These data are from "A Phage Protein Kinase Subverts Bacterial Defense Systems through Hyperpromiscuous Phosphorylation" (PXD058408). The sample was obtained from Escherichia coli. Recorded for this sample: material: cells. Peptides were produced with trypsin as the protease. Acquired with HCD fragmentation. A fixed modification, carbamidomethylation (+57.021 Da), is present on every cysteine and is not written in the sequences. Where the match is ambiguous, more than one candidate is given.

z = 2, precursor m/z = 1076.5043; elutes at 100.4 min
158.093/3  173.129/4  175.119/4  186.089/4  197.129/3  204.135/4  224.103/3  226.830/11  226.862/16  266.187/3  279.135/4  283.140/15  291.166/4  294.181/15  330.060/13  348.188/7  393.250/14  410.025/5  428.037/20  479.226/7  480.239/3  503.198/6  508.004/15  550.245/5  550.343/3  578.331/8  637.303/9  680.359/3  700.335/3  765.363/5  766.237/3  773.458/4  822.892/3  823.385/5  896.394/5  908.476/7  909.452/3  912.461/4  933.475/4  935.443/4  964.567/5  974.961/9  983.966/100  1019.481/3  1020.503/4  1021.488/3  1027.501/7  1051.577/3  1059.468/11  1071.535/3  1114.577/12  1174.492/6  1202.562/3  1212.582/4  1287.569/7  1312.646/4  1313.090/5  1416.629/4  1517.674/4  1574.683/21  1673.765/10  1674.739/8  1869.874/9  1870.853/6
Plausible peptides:
- NAPPVVGTELDYMQSAMGSGK: almost certain, 99%
PTMs: none
Monoisotopic mass: 2150.9976 Da
Matched intensity: 57%
Cleavages seen: 16 of 20
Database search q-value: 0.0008
Organism: Escherichia coli
Measured neutral mass: 2150.994 Da
Residues whose order the peaks leave open: P4-V6, S15-A16, G20-K21
Peak annotations: 204.135: y2, 291.166: y3, 348.188: y4, 479.226: y5, 637.303: y7, 765.363: y8, 896.394: y9, 1059.468: y10, 1174.492: y11, 1287.569: y12, 1416.629: y13, 1517.674: y14, 1574.683: y15, 1869.874: y18, 935.443: y18²⁺, 983.966: y19²⁺, 1019.481: y20²⁺, 186.089: b2, 283.140: b3, 578.331: b6, 1673.765: b16, 974.961: y19-H2O²⁺, 158.093: a2, 197.129: int(PV), 294.181: int(PPV), 393.250: int(PPVV)